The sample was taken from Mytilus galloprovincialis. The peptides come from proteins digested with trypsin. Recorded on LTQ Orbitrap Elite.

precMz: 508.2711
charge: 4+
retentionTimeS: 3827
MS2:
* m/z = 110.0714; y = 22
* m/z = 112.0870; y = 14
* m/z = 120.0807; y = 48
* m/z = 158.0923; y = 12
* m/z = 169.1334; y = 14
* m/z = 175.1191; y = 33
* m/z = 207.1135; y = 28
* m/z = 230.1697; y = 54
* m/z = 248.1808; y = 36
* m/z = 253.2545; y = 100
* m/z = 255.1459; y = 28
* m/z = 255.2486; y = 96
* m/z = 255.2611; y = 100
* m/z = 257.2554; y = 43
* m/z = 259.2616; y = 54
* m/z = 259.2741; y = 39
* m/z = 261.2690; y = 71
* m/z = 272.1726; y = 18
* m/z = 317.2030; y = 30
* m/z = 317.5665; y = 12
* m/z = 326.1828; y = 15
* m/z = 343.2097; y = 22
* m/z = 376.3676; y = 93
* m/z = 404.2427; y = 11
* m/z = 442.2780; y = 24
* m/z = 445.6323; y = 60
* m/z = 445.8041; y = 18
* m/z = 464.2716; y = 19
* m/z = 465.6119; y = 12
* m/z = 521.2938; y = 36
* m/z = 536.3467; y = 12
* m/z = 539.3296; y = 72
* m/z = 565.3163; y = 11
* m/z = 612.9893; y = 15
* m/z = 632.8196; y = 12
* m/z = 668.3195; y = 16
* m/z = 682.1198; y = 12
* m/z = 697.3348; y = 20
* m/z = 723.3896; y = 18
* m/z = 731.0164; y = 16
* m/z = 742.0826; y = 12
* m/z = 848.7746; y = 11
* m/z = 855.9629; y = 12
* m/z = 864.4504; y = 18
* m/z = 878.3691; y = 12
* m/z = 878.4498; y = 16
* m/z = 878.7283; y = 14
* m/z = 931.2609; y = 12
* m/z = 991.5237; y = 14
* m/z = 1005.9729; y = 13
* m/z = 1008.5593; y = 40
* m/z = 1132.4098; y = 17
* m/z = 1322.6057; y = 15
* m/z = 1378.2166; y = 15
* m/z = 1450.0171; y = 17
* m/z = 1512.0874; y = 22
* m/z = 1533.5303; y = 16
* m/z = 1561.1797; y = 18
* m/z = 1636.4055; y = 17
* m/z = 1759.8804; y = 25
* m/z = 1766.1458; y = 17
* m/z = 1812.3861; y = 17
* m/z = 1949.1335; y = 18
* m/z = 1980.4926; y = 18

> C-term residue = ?
Arginine (R)

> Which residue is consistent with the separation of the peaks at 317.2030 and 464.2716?
Peak-to-peak difference 147.0686; matches phenylalanine (F), residue mass 147.0684.

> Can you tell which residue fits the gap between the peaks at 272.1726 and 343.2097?
With a residue mass of 71.0371, alanine (A) matches the gap of 71.0371.

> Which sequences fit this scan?
1. (tmt)-SFGTEDRPTDRPVAPR (very high, 99%)

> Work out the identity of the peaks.
| m/z | ion |
|---|---|
| 175.1191 | y1 |
| 272.1726 | y2 |
| 343.2097 | y3 |
| 442.2780 | y4 |
| 539.3296 | y5 |
| 1008.5593 | y9 |
| 317.2030 | b1 |
| 464.2716 | b2 |
| 521.2938 | b3 |
| 668.3195 | b10++ |
| 158.0923 | y1-NH3 |
| 255.1459 | y2-NH3 |
| 326.1828 | y3-NH3 |
| 112.0870 | imm. R-NH3 |
| 120.0807 | imm. F |
| 230.1697 | whole tag |